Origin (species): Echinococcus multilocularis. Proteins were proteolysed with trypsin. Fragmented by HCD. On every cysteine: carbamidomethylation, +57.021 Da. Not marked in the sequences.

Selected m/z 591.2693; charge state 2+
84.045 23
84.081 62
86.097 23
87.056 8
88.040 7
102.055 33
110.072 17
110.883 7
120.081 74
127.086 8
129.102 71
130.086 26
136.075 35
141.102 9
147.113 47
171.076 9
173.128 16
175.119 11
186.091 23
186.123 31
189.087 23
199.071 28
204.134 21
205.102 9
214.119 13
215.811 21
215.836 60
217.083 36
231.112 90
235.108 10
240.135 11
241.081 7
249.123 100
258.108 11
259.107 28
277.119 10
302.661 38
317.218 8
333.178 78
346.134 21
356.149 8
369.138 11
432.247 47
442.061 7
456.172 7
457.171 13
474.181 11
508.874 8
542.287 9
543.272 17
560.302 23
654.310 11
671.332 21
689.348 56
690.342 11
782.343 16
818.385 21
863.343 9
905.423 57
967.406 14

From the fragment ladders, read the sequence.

At charge 2+, a precursor m/z of 591.2693 gives a neutral mass of 1180.524 Da.

Here is the y series, read from the C-terminus and starting from water plus a proton (19.018):
y1 147.113: +128.095 = K
y? 333.178: +186.065 = a gap that could be W, or A + D, or E + G
y? 432.247: +99.069 = V
y? 560.302: +128.055 = Q
y? 689.348: +129.046 = E
y? 818.385: +129.037 = E
y? 905.423: +87.038 = S
Mass difference, last y ion to MH+: 276.11 = a gap that could be E + F

Result: [276.11]SEEQV[186.065]K, incomplete where a mass is shown.

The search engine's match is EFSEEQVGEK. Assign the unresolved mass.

276.11: EF, 276.111 by calculation
186.065: GE, 186.064 by calculation
The whole peptide comes to 1180.525 Da, against 1180.524 measured.

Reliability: 99%
Fragment annotation:
147.113  y1
333.178  y3
432.247  y4
560.302  y5
689.348  y6
818.385  y7
905.423  y8
277.119  b2
129.102  y1-H2O
130.086  y1-NH3
671.332  y6-H2O
259.107  b2-H2O
102.055  a1
249.123  a2
189.087  internal SE-CO
199.071  internal SE-H2O
217.083  internal SE
235.108  internal FS
258.108  internal EQ
474.181  internal SEEQ
84.045  imm(E-H2O)
84.081  imm(K-NH3)
120.081  imm(F)